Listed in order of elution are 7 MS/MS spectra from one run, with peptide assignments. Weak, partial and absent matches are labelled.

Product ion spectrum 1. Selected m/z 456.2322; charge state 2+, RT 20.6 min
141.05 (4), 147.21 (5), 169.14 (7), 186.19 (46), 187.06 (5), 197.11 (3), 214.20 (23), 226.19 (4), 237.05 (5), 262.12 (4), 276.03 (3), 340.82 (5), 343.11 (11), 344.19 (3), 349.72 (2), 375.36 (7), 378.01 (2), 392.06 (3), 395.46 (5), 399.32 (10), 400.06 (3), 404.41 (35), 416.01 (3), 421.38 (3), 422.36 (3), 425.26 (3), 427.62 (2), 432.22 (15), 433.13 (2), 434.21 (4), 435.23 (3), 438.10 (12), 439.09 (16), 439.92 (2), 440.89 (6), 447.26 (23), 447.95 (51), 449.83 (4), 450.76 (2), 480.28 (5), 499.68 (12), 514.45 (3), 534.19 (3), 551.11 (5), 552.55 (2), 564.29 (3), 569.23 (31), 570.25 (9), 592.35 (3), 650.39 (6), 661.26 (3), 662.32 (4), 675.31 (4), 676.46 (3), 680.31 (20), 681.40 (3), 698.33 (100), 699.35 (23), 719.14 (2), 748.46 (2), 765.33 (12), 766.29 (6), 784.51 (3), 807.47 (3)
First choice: NVEHGLDK
Confidence in the match: 0.99
Explained intensity: 57%
Precursor neutral mass: 910.450 Da
Interpreted peaks: y1 (147.21) | a2 (186.19) | b2-NH3 (197.11) | b2 (214.20) | y2 (262.12) | b3 (343.11) | y7^2+ (399.32) | y4 (432.22) | y4 iso1 (433.13) | parent-H2O^2+ (447.26) | b4 (480.28) | y5 (569.23) | y5 iso1 (570.25) | b6 (650.39) | y6-H2O (680.31) | y6 (698.33) | y6 iso1 (699.35) | b7 (765.33) | b7 iso1 (766.29)

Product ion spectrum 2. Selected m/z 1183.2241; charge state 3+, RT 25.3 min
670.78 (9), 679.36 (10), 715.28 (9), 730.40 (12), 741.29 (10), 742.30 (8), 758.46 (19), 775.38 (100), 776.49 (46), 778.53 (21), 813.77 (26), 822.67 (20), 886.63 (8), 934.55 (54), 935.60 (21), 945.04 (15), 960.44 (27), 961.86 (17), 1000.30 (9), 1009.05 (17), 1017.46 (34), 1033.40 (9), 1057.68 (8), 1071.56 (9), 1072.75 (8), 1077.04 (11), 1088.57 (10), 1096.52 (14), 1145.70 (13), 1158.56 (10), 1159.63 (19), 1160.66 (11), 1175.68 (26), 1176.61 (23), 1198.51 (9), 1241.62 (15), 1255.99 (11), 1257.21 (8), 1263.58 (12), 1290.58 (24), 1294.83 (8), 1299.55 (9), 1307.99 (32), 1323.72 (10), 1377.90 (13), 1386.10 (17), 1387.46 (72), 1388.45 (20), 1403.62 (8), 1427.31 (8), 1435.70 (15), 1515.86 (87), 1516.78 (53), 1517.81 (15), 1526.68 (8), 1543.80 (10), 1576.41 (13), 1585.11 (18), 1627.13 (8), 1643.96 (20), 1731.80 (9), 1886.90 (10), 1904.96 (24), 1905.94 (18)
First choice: GSVHGQLVRPQGPSQDSSSQPQDSQGQPSQSGSGR
Confidence in the match: 0.90
Explained intensity: 63%
Precursor neutral mass: 3546.650 Da
Interpreted peaks: b7 (679.36) | y8-NH3 or y15^2+ (758.46) | y8 (775.38) | y8 iso1 (776.49) | b8 (778.53) | b16^2+ or y16^2+ (822.67) | b9 (934.55) | b9 iso1 (935.60) | y10 (960.44) | b20^2+ (1017.46) | y11 (1088.57) | b11 (1159.63) | b11 iso1 (1160.66) | y12 (1175.68) | y12 iso1 (1176.61) | y13 (1290.58) | b25^2+ (1294.83) | y26^2+ (1307.99) | y27^2+ (1386.10) | b27^2+ (1387.46) | y15 (1515.86) | y15 iso1 (1516.78) | b16 or y16 (1643.96) | b19-H2O or y19-H2O (1886.90) | b19 or y19 (1904.96)

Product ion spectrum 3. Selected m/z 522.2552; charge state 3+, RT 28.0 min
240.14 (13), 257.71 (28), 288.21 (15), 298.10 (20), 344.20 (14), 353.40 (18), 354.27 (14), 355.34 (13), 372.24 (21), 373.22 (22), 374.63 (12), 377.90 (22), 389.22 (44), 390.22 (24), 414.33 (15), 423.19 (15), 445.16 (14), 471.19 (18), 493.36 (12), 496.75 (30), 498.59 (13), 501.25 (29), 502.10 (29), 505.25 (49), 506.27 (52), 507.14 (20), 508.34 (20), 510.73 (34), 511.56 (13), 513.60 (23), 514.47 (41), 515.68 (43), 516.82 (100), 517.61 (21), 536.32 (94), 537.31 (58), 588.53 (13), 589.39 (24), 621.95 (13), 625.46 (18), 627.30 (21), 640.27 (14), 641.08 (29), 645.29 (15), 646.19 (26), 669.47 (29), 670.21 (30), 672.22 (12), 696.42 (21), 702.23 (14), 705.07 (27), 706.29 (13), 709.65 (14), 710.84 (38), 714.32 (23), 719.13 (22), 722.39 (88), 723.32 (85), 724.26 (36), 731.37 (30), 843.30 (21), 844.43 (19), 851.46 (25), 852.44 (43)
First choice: NRKDAEEWFNQK
Confidence in the match: 0.99
Explained intensity: 22%
Precursor neutral mass: 1563.744 Da
Interpreted peaks: b4^2+ (257.71) | y3-NH3 (372.24) | y3 (389.22) | b8-H2O^2+ (506.27) | y4 (536.32) | b6-H2O (696.42) | b6 (714.32) | y5 (722.39) | y6 (851.46)

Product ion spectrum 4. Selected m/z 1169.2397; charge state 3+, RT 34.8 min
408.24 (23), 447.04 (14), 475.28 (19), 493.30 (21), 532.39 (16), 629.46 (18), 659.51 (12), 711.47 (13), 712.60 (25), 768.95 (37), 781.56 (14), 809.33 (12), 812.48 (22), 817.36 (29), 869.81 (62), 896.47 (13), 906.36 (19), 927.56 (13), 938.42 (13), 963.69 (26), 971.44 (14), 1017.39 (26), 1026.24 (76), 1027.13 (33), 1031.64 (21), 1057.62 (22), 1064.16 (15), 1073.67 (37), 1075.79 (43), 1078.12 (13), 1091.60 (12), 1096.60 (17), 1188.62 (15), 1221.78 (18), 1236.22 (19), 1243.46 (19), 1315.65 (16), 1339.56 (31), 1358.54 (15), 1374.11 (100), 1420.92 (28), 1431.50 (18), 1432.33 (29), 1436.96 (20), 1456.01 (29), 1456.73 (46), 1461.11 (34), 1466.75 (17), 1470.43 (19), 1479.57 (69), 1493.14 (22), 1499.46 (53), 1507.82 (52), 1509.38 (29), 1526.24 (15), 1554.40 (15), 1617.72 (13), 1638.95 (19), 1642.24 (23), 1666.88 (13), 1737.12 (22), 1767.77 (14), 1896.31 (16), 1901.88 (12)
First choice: no reliable match
Precursor neutral mass: 3504.697 Da

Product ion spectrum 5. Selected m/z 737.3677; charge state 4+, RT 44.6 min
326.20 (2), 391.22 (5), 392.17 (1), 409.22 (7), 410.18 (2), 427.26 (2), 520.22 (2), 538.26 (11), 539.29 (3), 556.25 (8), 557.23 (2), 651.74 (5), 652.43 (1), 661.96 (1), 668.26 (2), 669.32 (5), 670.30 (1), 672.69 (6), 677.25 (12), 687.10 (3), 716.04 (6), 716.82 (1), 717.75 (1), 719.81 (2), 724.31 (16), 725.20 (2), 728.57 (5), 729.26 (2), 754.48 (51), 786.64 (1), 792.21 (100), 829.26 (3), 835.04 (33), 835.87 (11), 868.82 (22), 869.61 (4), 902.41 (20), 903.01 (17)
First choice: ELTTEIDSNIEQMSSHKSEITELRR
Confidence in the match: 0.90
Explained intensity: 62%
Precursor neutral mass: 2945.442 Da
Interpreted peaks: b3-H2O (326.20) | b6-H2O (669.32) | b6-H2O iso1 (670.30) | y19^3+ (754.48) | b21^3+ or y20^3+ (792.21) | y21^3+ or b22^3+ (835.04) | y22^3+ (868.82) | y23^3+ (902.41)

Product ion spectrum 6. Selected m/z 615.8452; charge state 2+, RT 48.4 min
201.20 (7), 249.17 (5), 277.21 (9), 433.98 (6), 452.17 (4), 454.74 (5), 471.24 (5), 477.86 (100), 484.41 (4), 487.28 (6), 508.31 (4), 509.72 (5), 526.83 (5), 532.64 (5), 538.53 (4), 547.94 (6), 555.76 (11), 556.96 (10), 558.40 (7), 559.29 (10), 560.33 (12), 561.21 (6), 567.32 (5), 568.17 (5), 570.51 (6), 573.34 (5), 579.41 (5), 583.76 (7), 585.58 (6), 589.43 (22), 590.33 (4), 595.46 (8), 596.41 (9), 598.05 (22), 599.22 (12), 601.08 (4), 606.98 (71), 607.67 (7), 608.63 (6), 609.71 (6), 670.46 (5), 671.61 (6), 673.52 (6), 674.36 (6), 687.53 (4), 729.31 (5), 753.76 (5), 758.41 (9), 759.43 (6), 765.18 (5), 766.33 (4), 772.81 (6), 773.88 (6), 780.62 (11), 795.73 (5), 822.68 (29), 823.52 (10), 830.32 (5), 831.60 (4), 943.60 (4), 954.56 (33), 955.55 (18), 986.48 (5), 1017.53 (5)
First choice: LYPEGLAQLAR
Confidence in the match: 0.50
Precursor neutral mass: 1229.676 Da
Interpreted peaks: a2 (249.17) | b2 (277.21) | y9^2+ (477.86) | y4 (487.28) | y5 (558.40) | y10^2+ (559.29) | b5 (560.33) | b5 iso1 (561.21) | parent-H2O^2+ (606.98) | b6 (673.52) | y9 (954.56) | y9 iso1 (955.55)

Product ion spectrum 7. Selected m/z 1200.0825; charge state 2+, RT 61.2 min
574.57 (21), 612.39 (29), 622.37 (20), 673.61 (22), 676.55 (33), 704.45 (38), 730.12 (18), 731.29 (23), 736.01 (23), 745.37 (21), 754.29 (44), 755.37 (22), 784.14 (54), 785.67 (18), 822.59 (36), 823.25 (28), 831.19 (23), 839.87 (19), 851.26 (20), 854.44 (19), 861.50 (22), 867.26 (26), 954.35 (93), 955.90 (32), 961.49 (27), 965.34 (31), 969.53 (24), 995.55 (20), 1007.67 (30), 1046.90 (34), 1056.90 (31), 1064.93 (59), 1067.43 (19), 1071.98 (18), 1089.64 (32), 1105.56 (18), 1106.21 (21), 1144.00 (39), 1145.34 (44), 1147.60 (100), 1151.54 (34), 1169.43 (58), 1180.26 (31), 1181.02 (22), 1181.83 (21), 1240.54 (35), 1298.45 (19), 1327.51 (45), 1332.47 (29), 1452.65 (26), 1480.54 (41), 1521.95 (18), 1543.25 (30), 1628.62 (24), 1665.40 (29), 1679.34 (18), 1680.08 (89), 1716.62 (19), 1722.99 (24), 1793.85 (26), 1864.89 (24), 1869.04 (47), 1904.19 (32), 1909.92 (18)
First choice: AVTGYNDPETGNIISLFQAM[Oxidation]NK
Confidence in the match: 0.95
Explained intensity: 23%
Precursor neutral mass: 2398.150 Da
Interpreted peaks: y12^2+ (676.55) | y6 (754.29) | y6 iso1 (755.37) | y15^2+ (839.87) | y7 (867.26) | y8 (954.35) | y19^2+ (1064.93) | y9 (1067.43) | b11 (1105.56) | y10 (1180.26) | b13 (1332.47) | y13 (1452.65) | b16-NH3 (1628.62) | y16 (1793.85)

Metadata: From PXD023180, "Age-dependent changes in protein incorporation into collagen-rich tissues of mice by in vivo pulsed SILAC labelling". Material from Mus musculus was analysed. Sample details: treatment: pulsed SILAC heavy lysine diet. Enzyme: trypsin. The technique used to fragment the peptides was CID. Fragment masses are of low resolution, good to about 0.5 m/z.